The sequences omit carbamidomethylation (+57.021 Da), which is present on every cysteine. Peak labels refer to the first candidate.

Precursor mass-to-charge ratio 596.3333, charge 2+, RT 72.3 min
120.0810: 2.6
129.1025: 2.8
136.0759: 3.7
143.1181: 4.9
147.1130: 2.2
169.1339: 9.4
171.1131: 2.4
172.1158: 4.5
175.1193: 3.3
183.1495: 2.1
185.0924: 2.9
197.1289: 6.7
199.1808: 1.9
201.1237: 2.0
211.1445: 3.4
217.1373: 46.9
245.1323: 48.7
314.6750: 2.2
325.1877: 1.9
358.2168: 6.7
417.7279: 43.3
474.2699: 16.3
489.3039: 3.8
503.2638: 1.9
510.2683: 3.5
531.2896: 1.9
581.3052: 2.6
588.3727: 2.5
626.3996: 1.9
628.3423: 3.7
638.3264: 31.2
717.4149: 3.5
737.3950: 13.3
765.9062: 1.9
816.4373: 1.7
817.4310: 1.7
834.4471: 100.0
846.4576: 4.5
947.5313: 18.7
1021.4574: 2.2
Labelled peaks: 175.1193 -> y(1); 510.2683 -> y(4); 581.3052 -> y(5); 638.3264 -> y(6); 737.3950 -> y(7); 834.4471 -> y(8); 417.7279 -> y(8)++; 947.5313 -> y(9); 474.2699 -> y(9)++; 245.1323 -> b(2); 358.2168 -> b(3); 816.4373 -> y(8)-H2O; 217.1373 -> a(2); 169.1339 -> internal PV-CO; 183.1495 -> internal LP-CO; 197.1289 -> internal PV; 211.1445 -> internal LP; 325.1877 -> internal PVGA; 120.0810 -> imm F
Hits:
* MILPVGASTFR | 99%
Modifications: none; Calculated mass: 1190.6482 Da; Precursor error: +3.3 ppm; Share of listed intensity explained: 86%; Bonds covered: 7 of 10; Measured neutral mass: 1190.652 Da; Termini: one end was not made by the enzyme

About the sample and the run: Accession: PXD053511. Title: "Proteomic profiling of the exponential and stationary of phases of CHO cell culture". Sample source (organism): Cricetulus griseus. Sample conditions: strain: CHO-K1GS (non-antibody producing); material: cell pellet; medium: CD FortiCHO with 4 mM L-glutamine; treatment: cycloheximide before harvest; dose: 100 µg/ml for 5 min; time: 96 h (exponential phase). The peptides come from proteins digested with trypsin. Instrument = Orbitrap Eclipse; fragmentation = HCD.